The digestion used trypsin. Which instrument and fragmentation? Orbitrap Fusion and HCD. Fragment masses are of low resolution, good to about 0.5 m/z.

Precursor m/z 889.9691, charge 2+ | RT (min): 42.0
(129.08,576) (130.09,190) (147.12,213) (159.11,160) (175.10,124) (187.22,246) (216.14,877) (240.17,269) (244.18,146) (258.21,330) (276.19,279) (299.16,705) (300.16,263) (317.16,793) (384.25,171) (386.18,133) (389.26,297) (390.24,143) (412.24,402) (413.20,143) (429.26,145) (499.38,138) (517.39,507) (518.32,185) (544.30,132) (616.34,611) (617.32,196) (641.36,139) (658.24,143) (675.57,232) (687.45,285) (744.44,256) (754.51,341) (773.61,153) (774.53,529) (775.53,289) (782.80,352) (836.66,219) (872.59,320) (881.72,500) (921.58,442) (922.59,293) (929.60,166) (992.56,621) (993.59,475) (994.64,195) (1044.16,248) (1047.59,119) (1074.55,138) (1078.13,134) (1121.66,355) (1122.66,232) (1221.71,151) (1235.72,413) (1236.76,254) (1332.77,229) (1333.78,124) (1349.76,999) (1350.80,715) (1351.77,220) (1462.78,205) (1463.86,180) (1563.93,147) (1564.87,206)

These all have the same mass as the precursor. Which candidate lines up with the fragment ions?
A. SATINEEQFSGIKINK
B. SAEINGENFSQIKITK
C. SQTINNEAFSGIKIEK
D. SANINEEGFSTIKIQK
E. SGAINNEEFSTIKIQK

C, which is SQTINNEAFSGIKIEK. The b and y ion matches total 4 for A, 3 for B, 19 for C, 3 for D and 4 for E.

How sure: very high
Marked peaks: 147.12: y1 | 276.19: y2 | 389.26: y3 | 517.39: y4 | 687.45: y6 | 774.53: y7 | 921.58: y8 | 992.56: y9 | 1121.66: y10 | 1235.72: y11 | 1349.76: y12 | 675.57: y12²⁺ | 1462.78: y13 | 1563.93: y14 | 782.80: y14²⁺ | 216.14: b2 | 317.16: b3 | 544.30: b5 | 658.24: b6 | 129.08: y1-H2O | 258.21: y2-H2O | 499.38: y4-H2O | 1332.77: y12-NH3 | 773.61: y14-H2O²⁺ | 299.16: b3-H2O | 412.24: b4-H2O | 641.36: b6-NH3 | 1074.55: b10-H2O | 518.32: y4 isotope | 775.53: y7 isotope | 922.59: y8 isotope | 993.59: y9 isotope | 1122.66: y10 isotope | 1236.76: y11 isotope | 1333.78: y12-NH3 isotope | 1350.80: y12 isotope | 1463.86: y13 isotope